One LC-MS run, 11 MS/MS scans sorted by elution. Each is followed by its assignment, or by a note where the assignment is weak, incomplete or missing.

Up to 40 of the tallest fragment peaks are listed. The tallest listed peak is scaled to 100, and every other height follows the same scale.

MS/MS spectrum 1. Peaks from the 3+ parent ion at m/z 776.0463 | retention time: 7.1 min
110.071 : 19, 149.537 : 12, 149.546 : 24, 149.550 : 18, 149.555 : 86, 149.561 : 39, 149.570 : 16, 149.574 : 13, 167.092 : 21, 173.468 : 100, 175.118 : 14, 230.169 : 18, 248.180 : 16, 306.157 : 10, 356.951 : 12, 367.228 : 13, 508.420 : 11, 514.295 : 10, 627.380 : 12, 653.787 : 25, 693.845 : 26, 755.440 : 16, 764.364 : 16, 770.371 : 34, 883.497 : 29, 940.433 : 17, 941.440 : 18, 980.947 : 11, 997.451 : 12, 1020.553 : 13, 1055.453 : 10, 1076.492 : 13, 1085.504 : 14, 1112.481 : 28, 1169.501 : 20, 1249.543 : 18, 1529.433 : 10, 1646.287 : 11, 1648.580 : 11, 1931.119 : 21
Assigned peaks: y1 +R (175.118), y7 (940.433), y8 +D (1055.453), y9 +G (1112.481), y10^2 +H(cam) (653.787), b1 +(tmt)-H (367.228), b2 +F (514.295), b3 +L (627.380), b4 +Q (755.440), b5 +Q (883.497), b6 +H (1020.553), b9^2 +H(cam)GD (693.845), b15^2 (1076.492), parent-17^3 (770.371), H immonium (110.071), intact tag (230.169), y7 iso1 (941.440)
Shortlist:
1. (tmt)-HFLQQHH(cam)GDHFEQHSR (toss-up)
2. (tmt)-HFLQQHHGD(cam)HFEQHSR (long shot)
3. (tmt)-HFLQQH(cam)HGDHFEQHSR (long shot)

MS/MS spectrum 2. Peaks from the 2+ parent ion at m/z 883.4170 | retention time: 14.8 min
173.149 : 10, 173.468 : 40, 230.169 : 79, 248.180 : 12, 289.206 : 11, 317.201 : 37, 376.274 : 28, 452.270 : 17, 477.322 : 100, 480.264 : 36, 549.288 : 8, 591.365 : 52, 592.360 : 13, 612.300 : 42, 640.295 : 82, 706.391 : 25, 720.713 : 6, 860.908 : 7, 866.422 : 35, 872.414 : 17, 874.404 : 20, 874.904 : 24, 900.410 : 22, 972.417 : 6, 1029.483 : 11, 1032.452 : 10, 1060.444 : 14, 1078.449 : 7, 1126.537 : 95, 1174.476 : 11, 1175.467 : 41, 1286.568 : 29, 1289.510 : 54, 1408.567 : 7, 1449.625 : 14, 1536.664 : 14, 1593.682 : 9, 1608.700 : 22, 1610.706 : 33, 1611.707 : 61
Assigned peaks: y1 +K(tmt) (376.274), y2 +T (477.322), y3 +N (591.365), y4 +N(deam) (706.391), y5 +C(cam) (866.422), y6 +Y (1029.483), y7 +P (1126.537), y8 +C(cam) (1286.568), y9 +Y (1449.625), b1 +(tmt)-S (317.201), b2 +Y (480.264), b3 +C(cam) (640.295), b5 +PY (900.410), b6 +C(cam) (1060.444), b7 +N(deam) (1175.467), b8 +N (1289.510), a1 (289.206), a2 (452.270), a3 (612.300), a5 (872.414), a6 (1032.452), parent-18^2 (874.404), parent-17^2 (874.904), intact tag (230.169)
Shortlist:
1. (tmt)-SYC(cam)PYC(cam)N(deam)NTK(tmt) (very likely)
2. (tmt)-SYC(cam)PYC(cam)NN(deam)TK(tmt) (long shot)
Calculated monoisotopic mass: 1764.8217 Da; Precursor error: -1.3 ppm

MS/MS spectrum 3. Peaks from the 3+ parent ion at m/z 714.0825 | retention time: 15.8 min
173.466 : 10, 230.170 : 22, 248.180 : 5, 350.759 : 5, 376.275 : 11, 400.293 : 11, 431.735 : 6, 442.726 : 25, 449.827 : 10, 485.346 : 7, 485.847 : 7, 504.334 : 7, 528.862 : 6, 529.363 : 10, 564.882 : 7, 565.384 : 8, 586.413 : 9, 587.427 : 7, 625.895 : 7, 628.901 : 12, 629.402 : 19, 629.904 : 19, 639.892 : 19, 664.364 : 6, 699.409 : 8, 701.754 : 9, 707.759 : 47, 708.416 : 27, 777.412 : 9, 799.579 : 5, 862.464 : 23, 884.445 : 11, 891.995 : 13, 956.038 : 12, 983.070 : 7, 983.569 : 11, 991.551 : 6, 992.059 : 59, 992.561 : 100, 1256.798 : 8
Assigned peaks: y1 +K(tmt) (376.275), y2 +Q (504.334), y3 +C(cam) (664.364), y5 +PT (862.464), y5^2 (431.735), y12^2 (777.412), b1 +(tmt)-K(tmt) (587.427), b2^2 +L (350.759), b3 +V (799.579), b3^2 (400.293), b4^2 +V (449.827), b5^2 +A (485.346), b6^2 +S (528.862), b8^2 +AE(na) (639.892), intact tag (230.170), b5^2 iso1 (485.847)
Shortlist:
1. (tmt)-K(tmt)LVVASAEPTC(cam)QK(tmt) + a sodium ion in place of a proton (+21.982 Da) (site open) (very likely)

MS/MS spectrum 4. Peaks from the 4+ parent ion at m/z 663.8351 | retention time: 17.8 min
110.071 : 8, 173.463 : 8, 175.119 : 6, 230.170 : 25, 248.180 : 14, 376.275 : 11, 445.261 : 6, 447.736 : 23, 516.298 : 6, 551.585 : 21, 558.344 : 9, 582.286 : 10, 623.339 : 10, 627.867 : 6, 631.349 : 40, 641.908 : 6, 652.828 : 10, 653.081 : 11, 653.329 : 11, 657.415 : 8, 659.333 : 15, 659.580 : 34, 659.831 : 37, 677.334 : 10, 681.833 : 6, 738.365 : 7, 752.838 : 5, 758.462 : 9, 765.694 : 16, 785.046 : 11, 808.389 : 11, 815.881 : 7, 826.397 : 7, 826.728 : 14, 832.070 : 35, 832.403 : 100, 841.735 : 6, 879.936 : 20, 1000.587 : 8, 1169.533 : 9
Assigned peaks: y1 +K(tmt) (376.275), y3 +C(cam)S (623.339), y4 +D (738.365), y5^2 +R (447.736), y8^2 +PGD (582.286), y10^2 +AQ (681.833), y12^2 +MH (815.881), b3 +(tmt)-AGS (445.261), b4 +I (558.344), b5 +V (657.415), b6 +T (758.462), b15^2 (879.936), b17^3 +RD (677.334), parent-18^4 (659.333), parent-17^4 (659.580), H immonium (110.071), intact tag (230.170), parent-17^4 iso1 (659.831)
Shortlist:
1. (tmt)-AGSIVTIEMHAQPGDRDC(cam)SK(tmt), carrying a sodium ion in place of a proton (+21.982 Da) at an undetermined site (very likely)

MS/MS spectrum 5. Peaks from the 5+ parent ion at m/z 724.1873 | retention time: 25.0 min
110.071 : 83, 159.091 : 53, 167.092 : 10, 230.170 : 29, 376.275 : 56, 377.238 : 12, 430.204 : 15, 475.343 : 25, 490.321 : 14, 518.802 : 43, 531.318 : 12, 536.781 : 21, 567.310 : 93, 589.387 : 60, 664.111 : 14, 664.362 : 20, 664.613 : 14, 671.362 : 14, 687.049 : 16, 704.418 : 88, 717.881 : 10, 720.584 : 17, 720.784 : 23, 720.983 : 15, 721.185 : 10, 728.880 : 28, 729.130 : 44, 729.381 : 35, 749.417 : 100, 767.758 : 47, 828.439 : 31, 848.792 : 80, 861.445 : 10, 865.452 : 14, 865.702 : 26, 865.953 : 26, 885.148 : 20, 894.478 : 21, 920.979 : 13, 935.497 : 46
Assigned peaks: y1 +K(tmt) (376.275), y2 +V (475.343), y4 +C(cam)N (749.417), y5 +W (935.497), y6^2 +H (536.781), y17^3 (828.439), b1 +(tmt)-F (377.238), b2 +I (490.321), b3 +V (589.387), b4 +D (704.418), b8^2 (567.310), b15^3 (687.049), b17^3 +LE (767.758), b19^3 +WG (848.792), b20^3 +H (894.478), parent-17^5 (720.584), int DTGR (430.204), H immonium (110.071), W immonium (159.091), intact tag (230.170), parent-17^5 iso1 (720.784), parent-17^5 iso2 (720.983), parent-17^5 iso3 (721.185)
Shortlist:
1. (tmt)-FIVDTGRN(deam)GK(tmt)QPTGQLEWGHWC(cam)NVK(tmt) selected as M+1 (very likely)
Calculated monoisotopic mass: 3614.9025 Da

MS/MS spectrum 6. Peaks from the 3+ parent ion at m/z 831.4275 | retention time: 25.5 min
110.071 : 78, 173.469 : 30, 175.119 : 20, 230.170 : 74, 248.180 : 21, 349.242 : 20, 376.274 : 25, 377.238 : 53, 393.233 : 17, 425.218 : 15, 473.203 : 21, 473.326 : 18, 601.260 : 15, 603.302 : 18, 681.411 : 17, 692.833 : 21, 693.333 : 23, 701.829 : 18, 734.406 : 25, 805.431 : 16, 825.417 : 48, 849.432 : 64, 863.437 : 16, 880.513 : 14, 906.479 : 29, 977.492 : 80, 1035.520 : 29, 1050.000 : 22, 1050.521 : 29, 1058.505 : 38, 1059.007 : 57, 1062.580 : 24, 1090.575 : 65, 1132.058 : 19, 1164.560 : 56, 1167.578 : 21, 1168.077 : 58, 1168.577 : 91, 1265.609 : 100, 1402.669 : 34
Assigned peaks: no ion series assigned
Shortlist: unidentified

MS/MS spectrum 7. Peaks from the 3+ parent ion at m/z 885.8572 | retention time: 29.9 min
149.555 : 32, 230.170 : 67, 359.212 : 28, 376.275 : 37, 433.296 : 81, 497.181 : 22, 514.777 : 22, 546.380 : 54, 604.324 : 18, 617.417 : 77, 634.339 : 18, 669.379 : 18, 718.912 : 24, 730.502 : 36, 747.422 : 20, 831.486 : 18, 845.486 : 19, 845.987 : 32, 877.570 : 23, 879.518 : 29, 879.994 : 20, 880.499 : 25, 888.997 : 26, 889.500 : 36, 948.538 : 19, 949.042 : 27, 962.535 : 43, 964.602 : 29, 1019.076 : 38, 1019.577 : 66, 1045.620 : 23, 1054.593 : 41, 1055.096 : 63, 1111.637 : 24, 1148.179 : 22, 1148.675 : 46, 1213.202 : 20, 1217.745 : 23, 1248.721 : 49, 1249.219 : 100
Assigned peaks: y1 +K(tmt) (376.275), y2 +G (433.296), y3 +L (546.380), y4 +A (617.417), y5 +L (730.502), y6 +F (877.570), y7 +S (964.602), y10 +GPV (1217.745), y20^2 (1148.179), b1 +(tmt)-E (359.212), b4 +AGF (634.339), b7^2 +HTR (514.777), b10^2 +PVL (669.379), b11^2 +V (718.912), b12^2 +G (747.422), b14^2 +PV (845.486), b15^2 +S (888.997), b16^2 +F (962.535), b17^2 +L (1019.076), b18^2 +A (1054.593), b9-17^2 (604.324), b15-18^2 (879.994), parent-17^3 (879.518), intact tag (230.170), b14^2 iso1 (845.987), b15-18^2 iso1 (880.499), b15^2 iso1 (889.500), b17^2 iso1 (1019.577), b18^2 iso1 (1055.096), y20^2 iso1 (1148.675)
Shortlist:
1. (tmt)-EAGFHTRPVLVGPVSFLALGK(tmt) selected as M+2 (near certain)
Calculated monoisotopic mass: 2652.5521 Da

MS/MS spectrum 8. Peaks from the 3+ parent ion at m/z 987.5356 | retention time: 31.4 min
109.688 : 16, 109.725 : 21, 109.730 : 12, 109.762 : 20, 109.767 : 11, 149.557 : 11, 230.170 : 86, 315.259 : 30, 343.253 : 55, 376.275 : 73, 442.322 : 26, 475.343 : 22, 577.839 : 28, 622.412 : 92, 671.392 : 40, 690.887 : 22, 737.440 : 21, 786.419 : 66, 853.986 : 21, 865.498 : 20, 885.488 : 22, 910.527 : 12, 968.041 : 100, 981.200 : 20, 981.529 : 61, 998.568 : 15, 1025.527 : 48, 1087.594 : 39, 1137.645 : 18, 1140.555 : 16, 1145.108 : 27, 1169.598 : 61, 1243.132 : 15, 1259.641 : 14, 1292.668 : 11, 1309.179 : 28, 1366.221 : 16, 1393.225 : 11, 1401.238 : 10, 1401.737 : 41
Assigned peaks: y1 +K(tmt) (376.275), y2 +V (475.343), y3 +F (622.412), y4 +D (737.440), y6 +GA (865.498), y7 +C(cam) (1025.527), y8 +D (1140.555), y17^2 (1087.594), y18^2 +D (1145.108), y20^2 +ND (1259.641), y21^2 +V (1309.179), b1 +(tmt)-I (343.253), b2 +V (442.322), b4 +ND (671.392), b5 +D (786.419), b6 +V (885.488), b7 +L (998.568), b8^2 +R (577.839), b10^2 +PE (690.887), b13^2 +VLN (853.986), b14^2 +L (910.527), b15^2 +D (968.041), b19^2 (1169.598), b20^2 +F (1243.132), b21^2 +V (1292.668), b8-17 (1137.645), a1 (315.259), parent-18^3 (981.200), intact tag (230.170), parent-18^3 iso1 (981.529)
Shortlist:
1. (tmt)-IVNDDVLRPEVLNLDC(cam)GADFVK(tmt) selected as M+1 (near certain)
Calculated monoisotopic mass: 2958.5890 Da

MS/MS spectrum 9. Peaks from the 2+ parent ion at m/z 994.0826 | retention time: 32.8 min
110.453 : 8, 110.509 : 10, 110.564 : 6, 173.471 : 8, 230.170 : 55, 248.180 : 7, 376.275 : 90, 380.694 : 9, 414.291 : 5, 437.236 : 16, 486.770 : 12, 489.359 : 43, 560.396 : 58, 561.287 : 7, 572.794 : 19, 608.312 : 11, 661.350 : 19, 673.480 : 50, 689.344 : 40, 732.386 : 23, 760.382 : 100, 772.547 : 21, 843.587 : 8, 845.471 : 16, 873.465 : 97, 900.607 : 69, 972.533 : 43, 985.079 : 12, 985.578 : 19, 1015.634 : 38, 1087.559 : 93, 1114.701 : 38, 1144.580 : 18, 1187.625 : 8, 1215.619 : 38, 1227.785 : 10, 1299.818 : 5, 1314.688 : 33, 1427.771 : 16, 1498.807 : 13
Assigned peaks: y1 +K(tmt) (376.275), y2 +I (489.359), y3 +A (560.396), y4 +L (673.480), y5 +V (772.547), y6 +A (843.587), y7 +G (900.607), y8 +D (1015.634), y9 +V (1114.701), y10 +I (1227.785), b3 +(tmt)-Q(-nh3)GY (561.287), b4 +Q (689.344), b5 +A (760.382), b6 +I (873.465), b7 +V (972.533), b8 +D (1087.559), b9 +G (1144.580), b10 +A (1215.619), b11 +V (1314.688), b12 +L (1427.771), b13 +A (1498.807), a4 (661.350), a5 (732.386), a6 (845.471), a10 (1187.625), parent-18^2 (985.079), parent-17^2 (985.578), intact tag (230.170)
Shortlist:
1. (tmt)-Q(-nh3)GYQAIVDGAVLAIK(tmt) (likely)
2. (tmt)-QGYQ(-nh3)AIVDGAVLAIK(tmt) (long shot)

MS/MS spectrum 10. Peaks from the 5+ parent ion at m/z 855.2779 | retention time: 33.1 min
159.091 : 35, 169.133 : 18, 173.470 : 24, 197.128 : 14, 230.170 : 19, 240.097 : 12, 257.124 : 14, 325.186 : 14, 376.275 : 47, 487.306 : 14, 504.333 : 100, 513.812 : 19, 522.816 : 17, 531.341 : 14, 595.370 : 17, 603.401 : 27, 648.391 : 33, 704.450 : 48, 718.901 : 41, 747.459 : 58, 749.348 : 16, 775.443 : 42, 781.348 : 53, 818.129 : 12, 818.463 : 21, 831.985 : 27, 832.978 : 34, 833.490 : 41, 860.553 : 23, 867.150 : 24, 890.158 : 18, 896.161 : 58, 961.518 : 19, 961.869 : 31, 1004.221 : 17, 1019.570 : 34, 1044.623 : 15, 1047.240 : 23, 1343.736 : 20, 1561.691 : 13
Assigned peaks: y1 +K(tmt) (376.275), y2 +Q (504.333), y3 +V (603.401), y4 +T (704.450), y5 +E (833.490), y6 +W (1019.570), b5^2 (531.341), b6^2 +Q (595.370), b8^2 +SC(cam) (718.901), b9^2 +I (775.443), b10^2 +I (831.985), b15^3 (818.129), b16^3 +F (867.150), b17^2 +S (1343.736), b17^3 (896.161), b20^3 +PVQ (1004.221), y2-17 (487.306), int PV-28 (169.133), int PV (197.128), int QQ (257.124), int PVQ (325.186), W immonium (159.091), intact tag (230.170), b15^3 iso1 (818.463)
Shortlist:
1. (tmt)-DK(tmt)FLVQSC(cam)IITSDK(tmt)EFSPVQQIWETVQK(tmt) selected as M+2 (very likely)
Calculated monoisotopic mass: 4269.3531 Da

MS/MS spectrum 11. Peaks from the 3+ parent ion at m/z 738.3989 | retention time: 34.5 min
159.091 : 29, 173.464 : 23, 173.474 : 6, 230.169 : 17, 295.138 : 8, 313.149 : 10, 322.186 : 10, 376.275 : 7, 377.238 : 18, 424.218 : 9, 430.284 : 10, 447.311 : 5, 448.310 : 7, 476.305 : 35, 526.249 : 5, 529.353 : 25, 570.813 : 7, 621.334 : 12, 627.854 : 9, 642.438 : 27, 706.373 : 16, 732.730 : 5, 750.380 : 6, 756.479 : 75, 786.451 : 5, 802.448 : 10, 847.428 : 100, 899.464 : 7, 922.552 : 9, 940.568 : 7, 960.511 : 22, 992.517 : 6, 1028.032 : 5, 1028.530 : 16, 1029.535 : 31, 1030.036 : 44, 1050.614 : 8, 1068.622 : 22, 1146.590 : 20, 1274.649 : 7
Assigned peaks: y1 +K(tmt) (376.275), y2 +A (447.311), y9^2 (570.813), y12^2 +AAE (706.373), y16^2 (899.464), b6 (802.448), y2-17 (430.284), intact tag (230.169)
Shortlist:
1. (tmt)-SVTAVDAAEGMIGALEAK(tmt) and a sodium ion in place of a proton (+21.982 Da), position not fixed by the fragments (long shot)

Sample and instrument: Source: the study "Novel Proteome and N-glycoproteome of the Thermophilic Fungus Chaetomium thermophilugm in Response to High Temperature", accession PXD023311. Organism(s): Thermochaetoides thermophila. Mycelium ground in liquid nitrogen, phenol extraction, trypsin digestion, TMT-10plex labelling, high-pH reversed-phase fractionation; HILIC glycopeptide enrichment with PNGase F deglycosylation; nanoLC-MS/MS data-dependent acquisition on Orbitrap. Sample details: strain: CGMCC 3.17990; material: mycelium; medium: CCM medium; time: 3 days growth; temperature: 30, 50 and 55 °C mixed in one TMT set; fraction: 18. The digestion used trypsin. Instrument: Q Exactive Plus (fragmentation by HCD).